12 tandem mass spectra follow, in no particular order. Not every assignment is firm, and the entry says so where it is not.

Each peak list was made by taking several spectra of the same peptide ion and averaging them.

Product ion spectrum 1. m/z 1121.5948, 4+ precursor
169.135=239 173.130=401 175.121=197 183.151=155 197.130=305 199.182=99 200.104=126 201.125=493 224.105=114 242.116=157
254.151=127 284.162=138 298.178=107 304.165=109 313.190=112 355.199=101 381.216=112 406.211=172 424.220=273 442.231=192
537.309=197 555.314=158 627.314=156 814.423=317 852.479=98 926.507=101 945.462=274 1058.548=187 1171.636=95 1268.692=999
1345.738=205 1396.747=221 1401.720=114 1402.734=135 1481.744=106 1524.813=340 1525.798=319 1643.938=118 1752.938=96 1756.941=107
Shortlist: {"SLASTLPVTTPILLIHN[Deamidated]GMGTIEELQN[Deamidated]IQQPLLMGTTTHAAR": 0.90}
Taxon: Escherichia coli
Ion assignments: 175.121 [y1], 555.314 [y5], 814.423 [y8], 945.462 [y9], 1058.548 [y10], 1171.636 [y11], 1268.692 [y12], 1396.747 [y13], 1524.813 [y14], 1752.938 [y16], 1756.941 [y32^2], 201.125 [b2], 254.151 [b3-H2O], 442.231 [b5-H2O], 852.479 [b9-H2O], 173.130 [a2], 169.135 [int(PV-CO)], 197.130 [int(PV)], 298.178 [int(PVT)], 1525.798 [y14 iso1]

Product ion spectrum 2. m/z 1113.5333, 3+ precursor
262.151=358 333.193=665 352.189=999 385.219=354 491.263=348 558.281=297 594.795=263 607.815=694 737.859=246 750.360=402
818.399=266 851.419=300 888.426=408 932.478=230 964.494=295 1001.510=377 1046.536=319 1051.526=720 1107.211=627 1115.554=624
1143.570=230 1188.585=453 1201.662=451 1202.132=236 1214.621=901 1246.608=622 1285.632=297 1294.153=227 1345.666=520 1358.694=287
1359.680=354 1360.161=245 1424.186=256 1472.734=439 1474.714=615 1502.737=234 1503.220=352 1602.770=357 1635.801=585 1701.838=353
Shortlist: {"RLDTLC[Carbamidomethyl]ELNVMEQ[Deamidated]VYN[Deamidated]LGHSTIMQSAWK": 0.99}
Taxon: Escherichia coli
Ion assignments: 333.193 [y2], 491.263 [y4], 750.360 [y6], 964.494 [y8], 1051.526 [y9], 1188.585 [y10], 594.795 [y10^2], 1358.694 [y12], 385.219 [b3], 888.426 [b7], 1001.510 [b8], 1115.554 [b9], 558.281 [b9^2], 1214.621 [b10], 607.815 [b10^2], 1345.666 [b11], 1474.714 [b12], 737.859 [b12^2], 1359.680 [y12 iso1]

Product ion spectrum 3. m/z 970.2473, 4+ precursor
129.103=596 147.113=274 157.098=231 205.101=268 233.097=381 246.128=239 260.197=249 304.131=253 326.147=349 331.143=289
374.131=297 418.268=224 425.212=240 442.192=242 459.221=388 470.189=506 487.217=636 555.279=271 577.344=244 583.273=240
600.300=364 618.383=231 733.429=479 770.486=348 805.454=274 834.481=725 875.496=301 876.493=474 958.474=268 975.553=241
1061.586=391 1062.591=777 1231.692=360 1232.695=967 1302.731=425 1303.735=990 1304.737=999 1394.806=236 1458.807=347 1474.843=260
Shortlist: {"SGDNIILNMPNNVTFDSSSATLKPAGANTLTGVAM[Oxidation]VLK": 0.90}
Taxon: Escherichia coli
Ion assignments: 147.113 [y1], 260.197 [y2], 577.344 [y5], 733.429 [y7], 834.481 [y8], 1458.807 [y15], 374.131 [b4], 487.217 [b5], 600.300 [b6], 958.474 [b9], 129.103 [y1-H2O], 770.486 [y8-CH4SO], 1394.806 [y15-CH4SO], 470.189 [b5-NH3], 583.273 [b6-NH3], 459.221 [a5], 326.147 [int(PNN)], 425.212 [int(PNNV)]

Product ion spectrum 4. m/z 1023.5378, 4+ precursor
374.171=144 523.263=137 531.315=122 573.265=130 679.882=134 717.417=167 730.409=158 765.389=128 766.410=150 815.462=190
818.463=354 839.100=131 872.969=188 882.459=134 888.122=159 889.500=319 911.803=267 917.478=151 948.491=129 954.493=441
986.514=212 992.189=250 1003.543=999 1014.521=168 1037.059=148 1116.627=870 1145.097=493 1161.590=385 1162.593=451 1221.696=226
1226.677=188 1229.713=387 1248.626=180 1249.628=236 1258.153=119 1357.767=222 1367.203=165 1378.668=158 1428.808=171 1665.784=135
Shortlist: {"SIRPDIIVNAAAHTAVDKAESEPEFAQ[Deamidated]LINATSVEAIAK": 0.85}
Taxon: Escherichia coli
Ion assignments: 531.315 [y5], 717.417 [y7], 818.463 [y8], 889.500 [y9], 1003.543 [y10], 1116.627 [y11], 1229.713 [y12], 1221.696 [b12], 679.882 [b13^2], 730.409 [b14^2], 815.462 [b16^2], 872.969 [b17^2], 1037.059 [b20^2], 1145.097 [b22^2], 1258.153 [b24^2], 839.100 [b24^3], 888.122 [b25^3], 1367.203 [b26^2], 911.803 [b26^3], 986.514 [y10-NH3], 1249.628 [b24-NH3^2], 374.171 [int(PEF)]

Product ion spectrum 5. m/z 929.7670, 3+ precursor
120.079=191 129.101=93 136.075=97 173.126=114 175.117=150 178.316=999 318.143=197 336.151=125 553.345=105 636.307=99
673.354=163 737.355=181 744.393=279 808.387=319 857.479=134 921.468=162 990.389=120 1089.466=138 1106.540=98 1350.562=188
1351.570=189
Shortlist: {"SLDDGFM[Oxidation]HAVFNPSFNALATAM[Oxidation]ATAR": 0.90}
Taxon: Escherichia coli
Ion assignments: 175.117 [y1], 636.307 [y6], 737.355 [y7], 808.387 [y8], 921.468 [y9], 1106.540 [y11], 990.389 [b9], 1089.466 [b10], 1350.562 [b12], 673.354 [y7-CH4SO], 744.393 [y8-CH4SO], 857.479 [y9-CH4SO], 173.126 [a2], 120.079 [immonium F], 1351.570 [b12 iso1]

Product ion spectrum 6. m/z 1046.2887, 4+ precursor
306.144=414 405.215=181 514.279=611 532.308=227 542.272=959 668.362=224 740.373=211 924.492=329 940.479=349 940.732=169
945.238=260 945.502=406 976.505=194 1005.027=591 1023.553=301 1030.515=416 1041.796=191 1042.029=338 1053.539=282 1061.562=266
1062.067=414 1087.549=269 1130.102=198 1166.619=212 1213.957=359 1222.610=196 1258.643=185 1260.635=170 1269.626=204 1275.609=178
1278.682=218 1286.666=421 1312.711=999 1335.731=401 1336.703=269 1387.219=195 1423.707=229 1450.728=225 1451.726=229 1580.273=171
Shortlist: {"SAFVHPTAIVEEGASIGAN[Deamidated]AHIGPFC[Carbamidomethyl]IVGPHVEIGEGTVLK": 0.90}
Taxon: Escherichia coli
Ion assignments: 945.502 [y9], 1278.682 [y12], 1335.731 [y13], 668.362 [y13^2], 976.505 [y18^2], 1005.027 [y19^2], 1061.562 [y20^2], 1130.102 [y21^2], 1258.643 [y24^2], 1387.219 [y27^2], 1580.273 [y31^2], 306.144 [b3], 405.215 [b4], 542.272 [b5], 740.373 [b7], 924.492 [b9], 1023.553 [b10], 1087.549 [b22^2], 1222.610 [b36^3], 514.279 [y10-NH3^2], 1041.796 [p-H2O^4], 1042.029 [p-NH3^4], 1062.067 [y20^2 iso1]

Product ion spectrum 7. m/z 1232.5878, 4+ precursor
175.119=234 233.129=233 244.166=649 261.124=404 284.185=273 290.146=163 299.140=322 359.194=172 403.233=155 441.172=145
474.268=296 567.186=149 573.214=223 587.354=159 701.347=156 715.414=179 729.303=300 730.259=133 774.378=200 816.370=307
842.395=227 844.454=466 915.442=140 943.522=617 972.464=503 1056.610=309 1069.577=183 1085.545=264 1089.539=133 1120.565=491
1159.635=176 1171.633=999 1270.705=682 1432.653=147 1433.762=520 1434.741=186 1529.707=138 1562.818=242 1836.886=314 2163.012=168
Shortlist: {"SKLTNFSNLDPDMLNKPFDPN[Deamidated]N[Deamidated]DYSIPYIWGATAIGVN[Deamidated]GDAVDPK": 0.35, "SKLTNFSNLDPDMLN[Deamidated]KPFDPNN[Deamidated]DYSIPYIWGATAIGVN[Deamidated]GDAVDPK": 0.10, "SKLTNFSNLDPDMLN[Deamidated]KPFDPN[Deamidated]NDYSIPYIWGATAIGVN[Deamidated]GDAVDPK": 0.10}
Ion assignments for the first candidate: 244.166 [y2], 359.194 [y3], 701.347 [y7], 816.370 [y8], 915.442 [y9], 972.464 [y10], 1085.545 [y11], 1120.565 [b10], 1089.539 [b19^2]

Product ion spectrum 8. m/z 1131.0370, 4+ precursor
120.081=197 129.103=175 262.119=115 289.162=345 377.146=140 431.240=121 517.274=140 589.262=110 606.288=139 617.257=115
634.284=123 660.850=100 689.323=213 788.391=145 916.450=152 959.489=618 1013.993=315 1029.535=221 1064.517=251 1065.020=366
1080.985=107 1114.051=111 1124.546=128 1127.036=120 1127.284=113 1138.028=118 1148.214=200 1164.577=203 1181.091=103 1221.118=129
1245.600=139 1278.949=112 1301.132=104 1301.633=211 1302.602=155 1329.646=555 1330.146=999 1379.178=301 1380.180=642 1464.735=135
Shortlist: {"SQGNMAVTYKPLSDSEWHELGASDPGLASGDYKLQVGDLDNR": 0.90}
Ion assignments: 289.162 [y2], 517.274 [y4], 689.323 [y6], 788.391 [y7], 916.450 [y8], 1029.535 [y9], 660.850 [y11^2], 959.489 [y18^2], 1124.546 [y22^2], 1181.091 [y23^2], 1245.600 [y24^2], 1080.985 [b19^2]

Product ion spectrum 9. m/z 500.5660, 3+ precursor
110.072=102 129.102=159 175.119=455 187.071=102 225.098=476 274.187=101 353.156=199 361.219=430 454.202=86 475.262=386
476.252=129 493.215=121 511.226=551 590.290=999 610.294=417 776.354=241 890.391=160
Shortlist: {"SHQTGVNGENN[Deamidated]SVR": 0.65, "SHQTGVNGEN[Deamidated]NSVR": 0.35}
Taxon: Escherichia coli
Ion assignments for the first candidate: 175.119 [y1], 274.187 [y2], 361.219 [y3], 590.290 [y5], 776.354 [y7], 890.391 [y8], 225.098 [b2], 353.156 [b3], 454.202 [b4], 511.226 [b5], 610.294 [b6], 493.215 [b5-H2O], 187.071 [int(GE)], 110.072 [immonium H]

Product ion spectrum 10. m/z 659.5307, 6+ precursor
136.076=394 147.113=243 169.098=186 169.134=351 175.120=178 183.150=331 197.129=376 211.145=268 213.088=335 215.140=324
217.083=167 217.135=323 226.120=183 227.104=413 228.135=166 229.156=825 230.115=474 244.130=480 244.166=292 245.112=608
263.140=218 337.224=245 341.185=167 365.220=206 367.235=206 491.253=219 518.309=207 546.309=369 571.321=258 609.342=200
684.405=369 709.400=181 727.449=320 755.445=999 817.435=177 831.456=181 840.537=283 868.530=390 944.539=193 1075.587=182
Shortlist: {"RITEALAIPVIGIGAGNVTDGQILVMHDAFGITGGHIPK": 0.60}
Ion assignments: 147.113 [y1], 244.166 [y2], 709.400 [y7], 571.321 [b5], 684.405 [b6], 755.445 [b7], 868.530 [b8], 727.449 [a7], 840.537 [a8], 228.135 [int(GIG)], 367.235 [int(PVIG)]

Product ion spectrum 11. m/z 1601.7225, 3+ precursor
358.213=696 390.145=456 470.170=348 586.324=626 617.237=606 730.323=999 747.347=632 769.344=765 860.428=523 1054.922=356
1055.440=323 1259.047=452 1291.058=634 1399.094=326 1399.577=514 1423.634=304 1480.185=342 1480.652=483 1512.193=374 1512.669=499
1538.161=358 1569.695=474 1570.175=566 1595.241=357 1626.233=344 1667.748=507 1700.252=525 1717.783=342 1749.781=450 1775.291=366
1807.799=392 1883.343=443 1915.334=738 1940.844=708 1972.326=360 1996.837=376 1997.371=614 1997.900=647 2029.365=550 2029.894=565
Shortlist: {"SGMNPFLLDSEDVFIDLLTDSGTGAVTQSM[Oxidation]QAAMM[Oxidation]RGDEAYSGSR": 0.20, "SGMNPFLLDSEDVFIDLLTDSGTGAVTQSM[Oxidation]QAAM[Oxidation]MRGDEAYSGSR": 0.20, "SGMNPFLLDSEDVFIDLLTDSGTGAVTQSMQAAM[Oxidation]M[Oxidation]RGDEAYSGSR": 0.20}
Ion assignments for the first candidate: 769.344 [y7], 1054.922 [y19^2], 1291.058 [y25^2], 1399.094 [y27^2], 1512.193 [y29^2], 1569.695 [y30^2], 1626.233 [y31^2], 1972.326 [y37^2], 390.145 [b4], 747.347 [b7], 860.428 [b8], 1259.047 [y25-CH4SO^2], 1480.185 [y29-CH4SO^2], 470.170 [b5-NH3], 617.237 [b6-NH3], 730.323 [b7-NH3], 358.213 [int(PFL)], 586.324 [int(PFLLD)], 1055.440 [y19^2 iso1], 1399.577 [y27^2 iso1], 1570.175 [y30^2 iso1]

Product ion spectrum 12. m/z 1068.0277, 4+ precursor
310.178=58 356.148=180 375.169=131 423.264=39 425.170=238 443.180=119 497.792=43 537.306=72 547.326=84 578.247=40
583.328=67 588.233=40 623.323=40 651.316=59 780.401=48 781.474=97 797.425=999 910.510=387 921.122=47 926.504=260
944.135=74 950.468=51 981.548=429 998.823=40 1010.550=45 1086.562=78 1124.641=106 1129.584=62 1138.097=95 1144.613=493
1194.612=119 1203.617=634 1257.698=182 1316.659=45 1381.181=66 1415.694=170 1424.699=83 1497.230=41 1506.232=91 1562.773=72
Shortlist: {"SFPQLKDKN[Deamidated]VAVFDTAFHQTMPEESYLYALPYNLYK": 0.90}
Taxon: Escherichia coli
Ion assignments: 310.178 [y2], 423.264 [y3], 537.306 [y4], 797.425 [y6], 910.510 [y7], 981.548 [y8], 1144.613 [y9], 1257.698 [y10], 950.468 [b25^3], 780.401 [y6-NH3], 1129.584 [b20-H2O^2], 356.148 [int(PEE)], 375.169 [int(PYN)], 443.180 [int(PEES)], 651.316 [int(PYNLY)]

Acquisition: Organism of origin: Escherichia coli. Frag. method: HCD.